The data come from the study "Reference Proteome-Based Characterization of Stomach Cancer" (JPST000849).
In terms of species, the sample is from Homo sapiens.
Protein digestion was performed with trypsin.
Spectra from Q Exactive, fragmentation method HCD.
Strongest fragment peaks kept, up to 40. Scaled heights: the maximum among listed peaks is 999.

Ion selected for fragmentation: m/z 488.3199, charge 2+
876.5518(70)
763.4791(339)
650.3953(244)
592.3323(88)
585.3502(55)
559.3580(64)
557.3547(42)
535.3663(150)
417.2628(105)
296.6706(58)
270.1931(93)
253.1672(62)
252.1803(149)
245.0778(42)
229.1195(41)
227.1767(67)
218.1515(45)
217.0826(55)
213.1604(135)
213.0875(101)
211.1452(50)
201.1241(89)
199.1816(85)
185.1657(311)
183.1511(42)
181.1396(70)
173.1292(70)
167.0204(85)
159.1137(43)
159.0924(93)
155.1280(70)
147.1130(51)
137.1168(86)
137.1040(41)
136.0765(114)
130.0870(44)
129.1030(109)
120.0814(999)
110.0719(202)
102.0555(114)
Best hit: VLIDLIQR(+6.02)
Est. probability: 50%
Next best: VLLDILQR(+6.02) 50%
These differ only by I and L, which have the same mass.
Assignments under the best match: 181.14 is y1, 185.17 is a2, 213.16 is b2, 535.37 is y4, 650.40 is y5, 763.48 is y6